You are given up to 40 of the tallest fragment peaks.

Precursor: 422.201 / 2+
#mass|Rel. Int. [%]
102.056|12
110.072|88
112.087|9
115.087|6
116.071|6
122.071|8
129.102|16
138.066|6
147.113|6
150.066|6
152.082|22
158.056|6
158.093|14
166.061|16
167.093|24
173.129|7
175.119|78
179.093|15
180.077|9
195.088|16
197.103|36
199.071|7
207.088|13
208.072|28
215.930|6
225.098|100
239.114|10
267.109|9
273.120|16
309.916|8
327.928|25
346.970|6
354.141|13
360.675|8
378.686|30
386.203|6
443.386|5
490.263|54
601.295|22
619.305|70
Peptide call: SHQ(deam)SLDR, 98%
Formula: C33H54N12O14; Theoretical neutral mass: 842.3882 Da; Backbone bonds with an ion: 4 of 6; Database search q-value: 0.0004; Taxon: Rattus norvegicus
Ions assigned:
225.098  b2
110.072  Imm-H
175.119  y1
619.305  y5
490.263  y4
197.103  a2
378.686  y6++
601.295  y5-H2O
273.120  y2-NH3
158.093  y1-NH3
207.088  b2-H2O
354.141  b3
239.114  internal HQ(deam)-CO
267.109  internal HQ(deam)
112.087  Imm-R-NH3
386.203  y3-NH3

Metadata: Sampled organism(s): Rattus norvegicus. Conditions of this sample: method: nanoLC-MS/MS, data-dependent acquisition, label-free. Digestion enzyme: trypsin.